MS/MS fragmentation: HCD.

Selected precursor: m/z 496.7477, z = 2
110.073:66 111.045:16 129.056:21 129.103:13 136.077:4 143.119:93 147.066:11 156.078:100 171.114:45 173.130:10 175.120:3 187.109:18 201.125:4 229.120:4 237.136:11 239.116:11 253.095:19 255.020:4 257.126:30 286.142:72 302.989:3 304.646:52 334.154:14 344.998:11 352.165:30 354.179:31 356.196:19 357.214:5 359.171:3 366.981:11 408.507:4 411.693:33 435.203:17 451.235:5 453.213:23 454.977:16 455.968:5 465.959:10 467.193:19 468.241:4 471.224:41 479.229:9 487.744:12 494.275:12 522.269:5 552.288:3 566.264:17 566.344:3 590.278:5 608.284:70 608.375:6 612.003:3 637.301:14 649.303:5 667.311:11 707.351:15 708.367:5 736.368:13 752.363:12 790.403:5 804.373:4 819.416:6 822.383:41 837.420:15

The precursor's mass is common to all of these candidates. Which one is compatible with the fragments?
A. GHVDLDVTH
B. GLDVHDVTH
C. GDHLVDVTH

B, peptide GLDVHDVTH.

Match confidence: very strong
Peak annotations:
ion	m/z
y1	156.078
y2	257.126
y3	356.196
y4	471.224
y5	608.284
y5²⁺	304.646
y6	707.351
y6²⁺	354.179
y7	822.383
y7²⁺	411.693
y8²⁺	468.241
b2	171.114
b3	286.142
b5	522.269
b6	637.301
b7	736.368
b8	837.420
y2-H2O	239.116
y4-H2O	453.213
y5-H2O	590.278
y7-H2O	804.373
a2	143.119
a5	494.275
precursor-H2O²⁺	487.744
internal VT-CO	173.130
internal VT	201.125
internal LD	229.120
internal VH	237.136
internal HD	253.095
internal DVH	352.165
internal VHDV	451.235
internal DVHD	467.193
imm(H)	110.073